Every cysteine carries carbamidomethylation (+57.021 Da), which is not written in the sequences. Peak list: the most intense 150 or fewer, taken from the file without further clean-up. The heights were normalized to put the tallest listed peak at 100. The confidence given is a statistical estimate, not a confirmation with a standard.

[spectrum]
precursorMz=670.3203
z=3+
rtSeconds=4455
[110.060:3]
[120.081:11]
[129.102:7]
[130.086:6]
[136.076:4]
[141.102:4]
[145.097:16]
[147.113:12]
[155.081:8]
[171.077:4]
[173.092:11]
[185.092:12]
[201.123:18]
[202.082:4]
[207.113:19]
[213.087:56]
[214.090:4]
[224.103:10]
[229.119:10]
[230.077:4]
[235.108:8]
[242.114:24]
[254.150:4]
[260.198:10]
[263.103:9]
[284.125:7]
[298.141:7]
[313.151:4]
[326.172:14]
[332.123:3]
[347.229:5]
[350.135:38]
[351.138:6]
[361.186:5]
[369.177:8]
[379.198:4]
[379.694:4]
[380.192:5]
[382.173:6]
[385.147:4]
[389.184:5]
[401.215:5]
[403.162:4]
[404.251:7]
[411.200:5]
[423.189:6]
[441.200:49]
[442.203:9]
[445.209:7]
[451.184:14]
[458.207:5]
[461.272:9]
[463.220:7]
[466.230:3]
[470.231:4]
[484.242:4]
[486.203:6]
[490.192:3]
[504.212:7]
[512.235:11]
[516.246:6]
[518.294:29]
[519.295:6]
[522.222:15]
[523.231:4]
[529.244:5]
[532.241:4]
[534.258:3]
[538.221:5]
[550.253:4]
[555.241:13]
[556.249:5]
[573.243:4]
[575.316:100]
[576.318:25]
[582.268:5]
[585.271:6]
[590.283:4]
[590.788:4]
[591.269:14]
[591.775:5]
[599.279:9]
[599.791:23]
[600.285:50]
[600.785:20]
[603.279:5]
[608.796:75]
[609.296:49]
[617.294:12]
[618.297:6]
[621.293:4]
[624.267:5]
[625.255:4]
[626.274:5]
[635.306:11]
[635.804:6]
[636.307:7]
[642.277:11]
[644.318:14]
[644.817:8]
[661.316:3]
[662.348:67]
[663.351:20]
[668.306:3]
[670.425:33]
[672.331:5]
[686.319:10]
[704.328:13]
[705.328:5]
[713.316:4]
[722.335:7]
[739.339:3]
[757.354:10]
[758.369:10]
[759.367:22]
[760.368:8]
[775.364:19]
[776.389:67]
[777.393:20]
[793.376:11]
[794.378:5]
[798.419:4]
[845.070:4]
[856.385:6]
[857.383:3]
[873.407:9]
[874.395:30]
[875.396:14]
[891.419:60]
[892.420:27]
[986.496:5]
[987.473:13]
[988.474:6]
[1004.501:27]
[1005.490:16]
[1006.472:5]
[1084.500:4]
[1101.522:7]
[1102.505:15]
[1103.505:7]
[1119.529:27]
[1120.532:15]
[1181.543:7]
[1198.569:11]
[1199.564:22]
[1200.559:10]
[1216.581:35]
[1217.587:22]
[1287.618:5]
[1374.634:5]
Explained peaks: y7 = 575.316; y13(2+) = 608.796; y9 = 776.389; y8 = 662.348; y10 = 891.419; int. PD = 213.087; y13-17(2+) = 600.285; int. PDLD = 441.200; y13(2+) M+1 = 609.296; int. SFD = 350.135; y13 = 1216.581; y10-17 = 874.395; y6 = 518.294; y10 M+1 = 892.420; y12 = 1119.529; y11 = 1004.501; y7 M+1 = 576.318; b3-18 = 242.114; y13-18(2+) = 599.791; y13-17 = 1199.564; y13 M+1 = 1217.587; y9-17 = 759.367; y9 M+1 = 777.393; y13-17(2+) M+1 = 600.785; y8 M+1 = 663.351; b8-18 = 775.364; int. SF-28 = 207.113; int. LS = 201.123; a2 = 145.097; b5 = 522.222; y12 M+1 = 1120.532; y12-17 = 1102.505; int. TSFD = 451.184; y14(2+) = 644.318; int. PDL = 326.172; y10-17 M+1 = 875.396; y11-17 = 987.473; b7-18 = 704.328; int. PDLDN = 555.241; y1 = 147.113; b6-18 = 617.294; int. PD-28 = 185.092; b2 = 173.092; b8 = 793.376; imm F = 120.081; y13-18 = 1198.569; int. PDLDNS = 642.277; b6 = 635.306; y13-17 M+1 = 1200.559; int. DL = 229.119; y2 = 260.198; y10-18 = 873.407; y5 = 461.272; int. PDLD M+1 = 442.203; int. FD = 263.103; int. SF = 235.108; b2-18 = 155.081; y9-17 M+1 = 760.368; y14(2+) M+1 = 644.817; b6 M+1 = 636.307; y12-18 = 1101.522; b5-18 = 504.212; b7 = 722.335; y12-17 M+1 = 1103.505; int. SFDL = 463.220; y1-18 = 129.102; y4 = 404.251; int. APD = 284.125; y11-17 M+1 = 988.474; y6 M+1 = 519.295; b6-18 M+1 = 618.297; y1-17 = 130.086; int. SFD M+1 = 351.138; b4-18 = 389.184; y3 = 347.229; int. PDLDN M+1 = 556.249; y14 = 1287.618; b8 M+1 = 794.378; y11-18 = 986.496; b7-18 M+1 = 705.328; int. NS = 202.082; int. PD M+1 = 214.090; y9-18(2+) = 379.694; int. DN = 230.077; int. SFD-18 = 332.123
Potential peptides:
1. ATSFDLSAPDLDNSGGGGSIK (99%)
Mods: none
Error: +0.3 ppm
Explained intensity: 80%
Bond coverage: 17 of 20
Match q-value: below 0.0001
Observed mass: 2007.939 Da

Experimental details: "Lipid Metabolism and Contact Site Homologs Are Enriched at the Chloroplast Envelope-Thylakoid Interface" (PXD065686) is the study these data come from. The material is from Lathyrus oleraceus. The sample: material: chloroplast membrane fraction; extract: sucrose gradient membrane fraction, in-gel tryptic digest. Proteins were proteolysed with trypsin. The data come from Orbitrap Eclipse.